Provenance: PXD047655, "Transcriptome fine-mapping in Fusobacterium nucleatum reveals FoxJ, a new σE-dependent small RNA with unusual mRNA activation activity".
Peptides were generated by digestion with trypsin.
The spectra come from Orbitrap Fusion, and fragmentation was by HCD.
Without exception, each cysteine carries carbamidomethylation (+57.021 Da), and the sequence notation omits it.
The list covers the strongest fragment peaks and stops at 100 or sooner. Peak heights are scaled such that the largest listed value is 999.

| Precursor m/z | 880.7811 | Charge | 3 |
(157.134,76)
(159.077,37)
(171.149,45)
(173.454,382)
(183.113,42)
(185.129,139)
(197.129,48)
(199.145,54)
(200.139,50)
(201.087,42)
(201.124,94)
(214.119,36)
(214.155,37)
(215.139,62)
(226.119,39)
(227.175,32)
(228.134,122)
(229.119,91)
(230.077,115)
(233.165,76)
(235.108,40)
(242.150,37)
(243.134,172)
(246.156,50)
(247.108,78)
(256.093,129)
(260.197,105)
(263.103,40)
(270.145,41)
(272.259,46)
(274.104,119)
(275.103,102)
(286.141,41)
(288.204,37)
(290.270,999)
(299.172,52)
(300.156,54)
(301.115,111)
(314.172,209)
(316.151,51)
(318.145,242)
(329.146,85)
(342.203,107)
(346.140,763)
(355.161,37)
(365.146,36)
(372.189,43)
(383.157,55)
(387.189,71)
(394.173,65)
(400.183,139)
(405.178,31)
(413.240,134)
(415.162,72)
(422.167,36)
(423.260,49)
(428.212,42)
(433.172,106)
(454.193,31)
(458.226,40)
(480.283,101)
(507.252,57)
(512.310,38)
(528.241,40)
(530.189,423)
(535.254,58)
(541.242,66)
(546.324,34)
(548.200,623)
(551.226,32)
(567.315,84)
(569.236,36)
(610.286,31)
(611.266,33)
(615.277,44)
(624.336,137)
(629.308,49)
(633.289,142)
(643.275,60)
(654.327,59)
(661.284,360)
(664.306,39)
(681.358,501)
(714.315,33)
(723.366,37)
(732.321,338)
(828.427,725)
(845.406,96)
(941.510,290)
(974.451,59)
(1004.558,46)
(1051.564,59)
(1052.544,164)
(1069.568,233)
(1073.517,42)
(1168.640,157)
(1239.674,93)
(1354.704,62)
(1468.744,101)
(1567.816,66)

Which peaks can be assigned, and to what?
260.197 -> y2 +LK; 423.260 -> y3 +Y; 480.283 -> y4 +G; 567.315 -> y5 +S; 624.336 -> y6 +G; 681.358 -> y7 +G; 828.427 -> y8 +F; 941.510 -> y9 +I; 1069.568 -> y10 +Q; 1168.640 -> y11 +V; 1239.674 -> y12 +A; 1354.704 -> y13 +D; 1468.744 -> y14 +N; 1567.816 -> y15 +V; 275.103 -> b2 +(pyro)-QY; 346.140 -> b3 +A; 433.172 -> b4 +S; 548.200 -> b5 +D; 661.284 -> b6 +I; 732.321 -> b7 +A; 845.406 -> b8 +L; 974.451 -> b9 +E; 1073.517 -> b10 +V; 1051.564 -> y10-H2O; 1052.544 -> y10-NH3; 415.162 -> b4-H2O; 530.189 -> b5-H2O; 643.275 -> b6-H2O; 714.315 -> b7-H2O; 247.108 -> a2; 318.145 -> a3; 405.178 -> a4; 633.289 -> a6; 157.134 -> int. IA-CO; 159.077 -> int. AS; 171.149 -> int. VV-CO; 185.129 -> int. IA; 199.145 -> int. VV; 200.139 -> int. VQ-CO; 201.124 -> int. DI-CO; 214.119 -> int. VN; 214.155 -> int. QI-CO; 215.139 -> int. LE-CO; 228.134 -> int. VQ; 229.119 -> int. DI; 230.077 -> int. ND; 235.108 -> int. YA; 242.150 -> int. QI; 243.134 -> int. LE; 256.093 -> int. ASD-H2O; 274.104 -> int. ASD; 286.141 -> int. DAV; 299.172 -> int. AVQ; 300.156 -> int. DIA; 301.115 -> int. NDA; 314.172 -> int. ALE; 316.151 -> int. SDI; 329.146 -> int. VND; 342.203 -> int. LEV; 365.146 -> int. GSGY; 387.189 -> int. ASDI; 400.183 -> int. VNDA; 413.240 -> int. DIAL; 428.212 -> int. VVND

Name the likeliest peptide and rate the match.
- (pyro)-QYASDIALEVVNDAVQIFGGSGYLK: 0.99

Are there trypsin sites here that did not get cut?
No.

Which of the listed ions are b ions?
b2, b3, b4, b5, b6, b7, b8, b9 and b10.

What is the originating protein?
Rubredoxin (bcd, D5RDA0), residues 321 to 345.